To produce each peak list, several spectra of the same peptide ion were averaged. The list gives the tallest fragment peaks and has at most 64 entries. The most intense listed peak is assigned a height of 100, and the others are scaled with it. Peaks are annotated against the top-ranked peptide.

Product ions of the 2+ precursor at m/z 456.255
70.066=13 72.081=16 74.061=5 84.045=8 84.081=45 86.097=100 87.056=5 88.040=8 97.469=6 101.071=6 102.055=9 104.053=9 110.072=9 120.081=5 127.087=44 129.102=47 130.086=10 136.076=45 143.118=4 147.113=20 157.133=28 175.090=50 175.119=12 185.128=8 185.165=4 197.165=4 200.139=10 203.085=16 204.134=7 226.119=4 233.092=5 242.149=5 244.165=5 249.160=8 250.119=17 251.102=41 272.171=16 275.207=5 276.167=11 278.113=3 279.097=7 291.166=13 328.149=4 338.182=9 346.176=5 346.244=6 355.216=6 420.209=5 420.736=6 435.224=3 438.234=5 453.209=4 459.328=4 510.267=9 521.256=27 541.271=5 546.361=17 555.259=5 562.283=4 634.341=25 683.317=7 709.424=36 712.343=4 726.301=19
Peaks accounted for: 147.113: y1 | 275.207: y2 | 346.244: y3 | 459.328: y4 | 546.361: y5 | 709.424: y6 | 355.216: y6++ | 420.736: y7++ | 203.085: b2 | 129.102: y1-H2O | 130.086: y1-NH3 | 175.090: a2 | 435.224: internal-YSIA | 84.081: immonium K-NH3 | 86.097: immonium L/I | 104.053: immonium M | 136.076: immonium Y
Proposed peptides:
  AMYSIAKK - 0.99
Mods: none | Share of listed intensity explained: 47% | Source protein: Tryptophanase (tnaA, P0A853) | Protein positions: 212-219 | Organism: Escherichia coli | Stretches of unproven order: none

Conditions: The sample is from Escherichia coli. For these spectra the fragmentation method was HCD.